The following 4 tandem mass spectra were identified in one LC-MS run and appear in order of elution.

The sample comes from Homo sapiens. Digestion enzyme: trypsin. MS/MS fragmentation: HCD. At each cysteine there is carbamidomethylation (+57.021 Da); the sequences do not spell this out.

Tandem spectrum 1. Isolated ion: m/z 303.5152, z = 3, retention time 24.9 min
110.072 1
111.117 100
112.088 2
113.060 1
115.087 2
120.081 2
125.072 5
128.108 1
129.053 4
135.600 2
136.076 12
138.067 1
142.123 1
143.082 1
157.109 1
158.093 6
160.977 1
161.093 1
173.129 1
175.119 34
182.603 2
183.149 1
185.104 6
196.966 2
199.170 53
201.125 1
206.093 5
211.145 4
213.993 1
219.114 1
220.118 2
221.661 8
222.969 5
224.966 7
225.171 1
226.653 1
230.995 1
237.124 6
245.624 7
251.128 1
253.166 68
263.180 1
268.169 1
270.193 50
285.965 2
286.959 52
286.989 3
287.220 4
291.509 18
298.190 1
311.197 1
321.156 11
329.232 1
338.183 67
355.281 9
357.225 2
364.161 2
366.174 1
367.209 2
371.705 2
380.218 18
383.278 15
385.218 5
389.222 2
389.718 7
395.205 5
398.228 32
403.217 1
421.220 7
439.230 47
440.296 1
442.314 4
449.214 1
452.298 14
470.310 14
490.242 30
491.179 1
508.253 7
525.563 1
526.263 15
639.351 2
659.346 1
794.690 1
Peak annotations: 175.119 (y1 +R); 338.183 (y2 +Y); 439.230 (y3 +T); 220.118 (y3(2+)); 526.263 (y4 +S); 639.351 (y5 +L); 398.228 (y6(2+) +R); 270.193 (b2 +IR); 135.600 (b2(2+)); 383.278 (b3 +L); 470.310 (b4 +S); 157.109 (y1-H2O); 158.093 (y1-NH3); 321.156 (y2-NH3); 421.220 (y3-H2O); 508.253 (y4-H2O); 389.222 (y6-H2O(2+)); 389.718 (y6-NH3(2+)); 253.166 (b2-NH3); 452.298 (b4-H2O); 226.653 (b4-H2O(2+)); 355.281 (a3); 442.314 (a4); 173.129 (LS-CO internal); 201.125 (LS internal); 357.225 (RLS internal); 112.088 (immonium R-NH3); 136.076 (immonium Y)
Best hit: IRLSTYR, firm, 99%
Cleavages seen: 6 of 6; Precursor neutral mass: 907.524 Da

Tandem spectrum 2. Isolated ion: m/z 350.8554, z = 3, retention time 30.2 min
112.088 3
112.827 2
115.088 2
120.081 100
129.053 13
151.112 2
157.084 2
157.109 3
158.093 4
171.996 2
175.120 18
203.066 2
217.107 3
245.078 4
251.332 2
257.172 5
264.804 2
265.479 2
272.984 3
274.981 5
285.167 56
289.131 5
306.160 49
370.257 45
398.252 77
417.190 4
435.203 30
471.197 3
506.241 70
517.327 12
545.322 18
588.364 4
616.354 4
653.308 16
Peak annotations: 175.120 (y1 +R); 306.160 (y2 +M); 435.203 (y3 +E); 506.241 (y4 +A); 653.308 (y5 +F); 285.167 (b2 +RQ); 398.252 (b3 +L); 545.322 (b4 +F); 616.354 (b5 +A); 157.109 (y1-H2O); 158.093 (y1-NH3); 289.131 (y2-NH3); 417.190 (y3-H2O); 257.172 (a2); 370.257 (a3); 517.327 (a4); 588.364 (a5); 112.088 (immonium R-NH3); 120.081 (immonium F)
Best hit: RQLFAEMR, firm, 99%
Cleavages seen: 6 of 7; From protein: Dystrobrevin alpha (DTNA, Q9Y4J8); Taxon: Homo sapiens; Precursor neutral mass: 1049.544 Da

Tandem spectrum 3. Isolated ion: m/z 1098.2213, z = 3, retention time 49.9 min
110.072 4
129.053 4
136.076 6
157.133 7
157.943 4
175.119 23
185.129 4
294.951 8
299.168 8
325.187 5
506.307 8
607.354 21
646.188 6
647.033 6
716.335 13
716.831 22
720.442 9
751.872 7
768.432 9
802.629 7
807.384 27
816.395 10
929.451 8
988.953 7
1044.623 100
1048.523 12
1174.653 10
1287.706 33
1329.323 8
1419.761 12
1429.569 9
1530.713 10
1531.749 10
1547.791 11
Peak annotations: 175.119 (y1 +R); 506.307 (y4 +FAL); 607.354 (y5 +T); 720.442 (y6 +L); 1044.623 (y9 +PVQ); 1287.706 (y11 +NE); 1547.791 (y13 +EM); 716.335 (b13(2+)); 816.395 (b15(2+) +VT); 807.384 (b15-H2O(2+)); 157.133 (AL-CO internal); 185.129 (AL internal); 325.187 (PVQ internal); 716.831 (b13(2+) iso1)
Best hit: LSQTSNVDKEEEAVTIEMNEPVQLTFALR via the M+1 peak, good, 90%
Cleavages seen: 9 of 28; From protein: Proliferating cell nuclear antigen (PCNA, P12004); Taxon: Homo sapiens; Precursor neutral mass: 3291.642 Da (M+1 peak)

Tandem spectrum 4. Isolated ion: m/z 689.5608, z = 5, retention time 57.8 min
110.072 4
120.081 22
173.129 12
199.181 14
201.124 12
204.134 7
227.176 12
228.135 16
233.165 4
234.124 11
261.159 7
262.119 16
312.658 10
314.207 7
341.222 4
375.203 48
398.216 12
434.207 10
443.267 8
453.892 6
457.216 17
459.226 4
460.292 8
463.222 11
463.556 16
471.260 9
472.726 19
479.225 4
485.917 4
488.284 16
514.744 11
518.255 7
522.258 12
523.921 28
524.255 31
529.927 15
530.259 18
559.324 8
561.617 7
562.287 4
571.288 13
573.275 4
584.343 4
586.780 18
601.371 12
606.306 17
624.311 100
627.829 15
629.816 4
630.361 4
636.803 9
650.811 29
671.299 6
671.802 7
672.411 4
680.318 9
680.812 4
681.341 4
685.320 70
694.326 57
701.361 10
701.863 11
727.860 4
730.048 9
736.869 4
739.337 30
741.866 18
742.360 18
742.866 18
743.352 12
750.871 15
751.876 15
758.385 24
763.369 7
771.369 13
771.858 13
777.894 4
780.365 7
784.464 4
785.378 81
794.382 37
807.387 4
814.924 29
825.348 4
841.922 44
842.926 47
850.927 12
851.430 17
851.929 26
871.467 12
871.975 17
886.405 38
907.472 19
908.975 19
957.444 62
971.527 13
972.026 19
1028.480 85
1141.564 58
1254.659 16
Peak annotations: 204.134 (y2 +GK); 398.216 (y4 +GH); 624.311 (y6 +PE); 312.658 (y6(2+)); 739.337 (y7 +D); 886.405 (y8 +F); 957.444 (y9 +A); 479.225 (y9(2+)); 1028.480 (y10 +A); 514.744 (y10(2+)); 1141.564 (y11 +L); 571.288 (y11(2+)); 1254.659 (y12 +L); 627.829 (y12(2+)); 701.361 (y13(2+) +F); 758.385 (y14(2+) +N); 814.924 (y15(2+) +L); 871.467 (y16(2+) +L); 971.527 (y18(2+) +SL); 751.876 (b13(2+)); 851.929 (b15(2+) +SL); 606.306 (y6-H2O); 742.866 (b13-H2O(2+)); 842.926 (b15-H2O(2+)); 173.129 (SI-CO internal); 199.181 (LL-CO internal); 201.124 (SI internal); 227.176 (LL internal); 228.135 (LN internal); 233.165 (FL-CO internal); 234.124 (NF-CO internal); 261.159 (FL internal); 262.119 (NF internal); 314.207 (ISL internal); 375.203 (LNF internal); 488.284 (LLNF internal); 110.072 (immonium H); 120.081 (immonium F); 701.863 (y13(2+) iso1); 871.975 (y16(2+) iso1); 972.026 (y18(2+) iso1)
Best hit: MPTTHQIHVEQSISLLLNFLLAAFDPEGHGK, good, 90%
Cleavages seen: 14 of 30; From protein: Dystrobrevin alpha (DTNA, Q9Y4J8); Taxon: Homo sapiens; Precursor neutral mass: 3442.768 Da